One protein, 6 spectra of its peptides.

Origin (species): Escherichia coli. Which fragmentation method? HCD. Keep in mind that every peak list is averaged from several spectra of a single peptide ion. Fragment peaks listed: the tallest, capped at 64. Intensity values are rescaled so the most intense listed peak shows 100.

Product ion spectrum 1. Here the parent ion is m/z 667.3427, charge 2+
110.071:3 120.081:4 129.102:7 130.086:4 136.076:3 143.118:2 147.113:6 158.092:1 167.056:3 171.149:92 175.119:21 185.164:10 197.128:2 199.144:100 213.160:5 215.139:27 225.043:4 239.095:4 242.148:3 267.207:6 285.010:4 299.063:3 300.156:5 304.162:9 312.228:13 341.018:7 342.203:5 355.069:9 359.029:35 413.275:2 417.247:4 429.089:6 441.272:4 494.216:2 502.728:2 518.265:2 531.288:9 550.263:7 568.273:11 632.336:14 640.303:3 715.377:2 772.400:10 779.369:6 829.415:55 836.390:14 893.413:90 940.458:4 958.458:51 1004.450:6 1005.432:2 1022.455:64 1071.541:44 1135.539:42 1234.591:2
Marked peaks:
m/z 199.144: b2
m/z 171.149: a2
m/z 893.413: y8
m/z 1022.455: y9
m/z 829.415: y8-CH4SO
m/z 958.458: y9-CH4SO
m/z 1071.541: y10-CH4SO
m/z 1135.539: y10
m/z 175.119: y1
m/z 836.390: y7
m/z 632.336: y5
m/z 312.228: b3
m/z 568.273: y10^2+
m/z 185.164: internal-VI-CO
m/z 772.400: y7-CH4SO
m/z 531.288: y4
m/z 304.162: y2
m/z 779.369: y6
m/z 1004.450: y9-H2O
m/z 300.156: internal-IEG
m/z 213.160: internal-VI
m/z 342.203: internal-VIE
m/z 441.272: b4
m/z 417.247: y3
m/z 502.728: y9-H2O^2+
m/z 715.377: y6-CH4SO
m/z 1005.432: y9-NH3
m/z 413.275: a4
m/z 158.092: y1-NH3
Candidate peptides:
  VVIEGGM[+15.9949]TNLER (prob. 99%)

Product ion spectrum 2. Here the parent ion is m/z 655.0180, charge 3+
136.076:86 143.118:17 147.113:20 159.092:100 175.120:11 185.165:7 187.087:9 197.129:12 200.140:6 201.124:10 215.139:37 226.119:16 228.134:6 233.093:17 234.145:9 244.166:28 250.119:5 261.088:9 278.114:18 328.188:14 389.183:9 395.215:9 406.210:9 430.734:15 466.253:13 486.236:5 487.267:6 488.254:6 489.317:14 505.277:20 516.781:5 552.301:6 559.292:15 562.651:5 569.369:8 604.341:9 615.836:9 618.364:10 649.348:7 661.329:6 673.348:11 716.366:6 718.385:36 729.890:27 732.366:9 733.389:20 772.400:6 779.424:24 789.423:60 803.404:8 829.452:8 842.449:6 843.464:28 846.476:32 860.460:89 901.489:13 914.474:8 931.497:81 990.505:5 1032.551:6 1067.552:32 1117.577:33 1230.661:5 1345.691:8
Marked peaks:
m/z 159.092: Imm-W
m/z 860.460: y8
m/z 136.076: Imm-Y
m/z 931.497: y9
m/z 789.423: y7
m/z 718.385: y6
m/z 1117.577: y10
m/z 846.476: b7
m/z 729.890: y13^2+
m/z 779.424: y14^2+
m/z 733.389: b6
m/z 505.277: b4
m/z 147.113: y1
m/z 278.114: b2
m/z 559.292: y10^2+
m/z 430.734: y8^2+
m/z 328.188: internal-VID
m/z 489.317: y4
m/z 466.253: y9^2+
m/z 673.348: y12^2+
m/z 618.364: b5
m/z 406.210: b3
m/z 389.183: b3-NH3
m/z 261.088: b2-NH3
m/z 234.145: y2
m/z 604.341: y5
m/z 615.836: y11^2+
m/z 395.215: y7^2+
m/z 914.474: y9-NH3
m/z 1345.691: y12
m/z 829.452: b7-NH3
m/z 649.348: parent-NH3^3+
m/z 716.366: b6-NH3
m/z 842.449: y8-H2O
m/z 552.301: b9^2+
m/z 1032.551: b8
m/z 487.267: b4-H2O
m/z 772.400: y7-NH3
m/z 488.254: b4-NH3
m/z 516.781: b8^2+
m/z 1230.661: y11
m/z 250.119: a2
m/z 562.651: y15^3+
m/z 486.236: internal-DIWA
Candidate peptides:
  YNKVIDIWAAANDRVSK (prob. 99%)

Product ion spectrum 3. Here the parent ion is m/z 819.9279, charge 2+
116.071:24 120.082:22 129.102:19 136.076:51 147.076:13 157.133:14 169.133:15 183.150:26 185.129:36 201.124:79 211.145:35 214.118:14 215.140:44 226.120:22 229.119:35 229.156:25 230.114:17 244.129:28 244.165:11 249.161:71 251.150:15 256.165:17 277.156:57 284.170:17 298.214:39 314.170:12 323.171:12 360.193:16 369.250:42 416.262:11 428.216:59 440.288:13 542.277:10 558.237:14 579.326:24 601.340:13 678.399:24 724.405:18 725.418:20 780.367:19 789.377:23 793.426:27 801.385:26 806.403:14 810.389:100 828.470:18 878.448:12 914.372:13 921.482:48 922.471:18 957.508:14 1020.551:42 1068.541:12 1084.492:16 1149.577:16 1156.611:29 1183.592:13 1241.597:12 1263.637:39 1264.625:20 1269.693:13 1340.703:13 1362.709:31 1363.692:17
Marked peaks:
m/z 249.161: a2
m/z 277.156: b2
m/z 136.076: Imm-Y
m/z 921.482: y7
m/z 1020.551: y8
m/z 1263.637: y10
m/z 1362.709: y11
m/z 793.426: y6
m/z 579.326: y4
m/z 678.399: y5
m/z 1264.625: y10 isotope
m/z 922.471: y7 isotope
m/z 1363.692: y11 isotope
m/z 1149.577: y9
m/z 147.076: y1
m/z 416.262: y3
Candidate peptides:
  YIVNEVQDVYRLQ (prob. 99%)

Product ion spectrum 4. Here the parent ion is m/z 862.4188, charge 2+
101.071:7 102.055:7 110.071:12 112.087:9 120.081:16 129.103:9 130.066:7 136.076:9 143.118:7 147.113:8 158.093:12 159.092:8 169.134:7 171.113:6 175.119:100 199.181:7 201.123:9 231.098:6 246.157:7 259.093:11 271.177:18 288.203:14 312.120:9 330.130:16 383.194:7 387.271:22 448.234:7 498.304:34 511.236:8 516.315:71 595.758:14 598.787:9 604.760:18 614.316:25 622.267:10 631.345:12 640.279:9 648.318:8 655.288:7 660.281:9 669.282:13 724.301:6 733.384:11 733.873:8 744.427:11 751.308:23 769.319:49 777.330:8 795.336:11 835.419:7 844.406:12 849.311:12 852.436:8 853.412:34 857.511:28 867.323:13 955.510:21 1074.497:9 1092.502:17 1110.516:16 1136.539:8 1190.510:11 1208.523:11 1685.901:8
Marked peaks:
m/z 175.119: y1
m/z 516.315: y4
m/z 853.412: parent-H2O^2+
m/z 498.304: y4-H2O
m/z 857.511: y7
m/z 614.316: y5-NH3
m/z 387.271: y3
m/z 271.177: y2-NH3
m/z 330.130: b3
m/z 288.203: y2
m/z 867.323: b7
m/z 849.311: b7-H2O
m/z 631.345: y5
m/z 158.093: y1-NH3
m/z 1190.510: b10-H2O
m/z 1208.523: b10
m/z 259.093: b2
m/z 733.384: y12^2+
m/z 744.427: y6
m/z 112.087: Imm-R-NH3
m/z 312.120: b3-H2O
m/z 598.787: y9^2+
m/z 648.318: y10^2+
m/z 159.092: Imm-W
m/z 102.055: a1
m/z 143.118: internal-AV-CO
m/z 171.113: internal-AV
m/z 231.098: a2
Candidate peptides:
  EEAVVWDILDEVIR and a potassium ion in place of a proton (+37.956 Da), position not fixed by the fragments (prob. 99%)

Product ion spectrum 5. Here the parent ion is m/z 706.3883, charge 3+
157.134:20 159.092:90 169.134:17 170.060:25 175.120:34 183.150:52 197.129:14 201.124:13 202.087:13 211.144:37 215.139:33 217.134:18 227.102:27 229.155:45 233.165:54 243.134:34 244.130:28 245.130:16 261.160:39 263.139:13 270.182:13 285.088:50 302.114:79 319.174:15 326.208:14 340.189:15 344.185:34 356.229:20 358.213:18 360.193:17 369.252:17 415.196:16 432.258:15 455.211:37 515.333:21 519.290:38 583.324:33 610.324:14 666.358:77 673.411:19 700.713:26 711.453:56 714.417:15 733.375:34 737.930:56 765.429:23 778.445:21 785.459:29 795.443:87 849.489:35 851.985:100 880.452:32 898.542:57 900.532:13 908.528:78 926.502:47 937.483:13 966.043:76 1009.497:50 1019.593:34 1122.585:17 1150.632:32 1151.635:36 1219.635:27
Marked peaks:
m/z 851.985: y14^2+
m/z 159.092: Imm-W
m/z 795.443: y13^2+
m/z 302.114: b2
m/z 908.528: y15^2+
m/z 966.043: y16^2+
m/z 711.453: y6
m/z 737.930: y12^2+
m/z 175.120: y1
m/z 700.713: parent-NH3^3+
m/z 515.333: y4
m/z 356.229: y6^2+
m/z 673.411: y11^2+
m/z 415.196: b3
Candidate peptides:
  WDILDEVIREHPVLLNR (prob. 99%)

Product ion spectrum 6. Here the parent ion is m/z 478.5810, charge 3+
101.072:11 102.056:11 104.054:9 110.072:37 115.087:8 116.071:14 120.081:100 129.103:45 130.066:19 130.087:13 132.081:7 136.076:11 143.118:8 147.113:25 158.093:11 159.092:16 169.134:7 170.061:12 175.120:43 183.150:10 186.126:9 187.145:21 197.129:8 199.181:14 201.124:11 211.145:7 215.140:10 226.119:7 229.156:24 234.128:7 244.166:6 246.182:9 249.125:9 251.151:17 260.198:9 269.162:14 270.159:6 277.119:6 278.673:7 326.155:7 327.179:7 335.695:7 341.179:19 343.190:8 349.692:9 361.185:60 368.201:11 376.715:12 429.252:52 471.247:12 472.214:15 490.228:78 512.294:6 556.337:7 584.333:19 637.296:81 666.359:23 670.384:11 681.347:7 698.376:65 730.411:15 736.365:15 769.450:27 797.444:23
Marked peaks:
m/z 120.081: Imm-F
m/z 637.296: y5
m/z 490.228: y4
m/z 698.376: b5
m/z 361.185: y3
m/z 175.120: y1
m/z 769.450: a6
m/z 797.444: b6
m/z 341.179: b5-NH3^2+
m/z 584.333: b4
m/z 159.092: Imm-W
m/z 472.214: y4-H2O
m/z 736.365: y6
m/z 471.247: b3
m/z 102.056: Imm-E
m/z 670.384: a5
m/z 158.093: y1-NH3
m/z 101.072: Imm-Q
m/z 349.692: b5^2+
m/z 249.125: internal-FE-CO
m/z 343.190: b2
m/z 556.337: a4
m/z 681.347: b5-NH3
m/z 277.119: internal-FE
m/z 512.294: internal-RQLN
Candidate peptides:
  WRQLNVFEGER (prob. 99%)

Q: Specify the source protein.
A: DNA-directed RNA polymerase subunit beta' (rpoC, P0A8T7).

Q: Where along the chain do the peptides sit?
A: VVIEGGMTNLER (145-156), EEAVVWDILDEVIR (404-417), WDILDEVIREHPVLLNR (409-425), YNKVIDIWAAANDRVSK (679-695), WRQLNVFEGER (1193-1203), YIVNEVQDVYRLQ (1232-1244).

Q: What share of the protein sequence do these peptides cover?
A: 5% (75 of 1407 residues).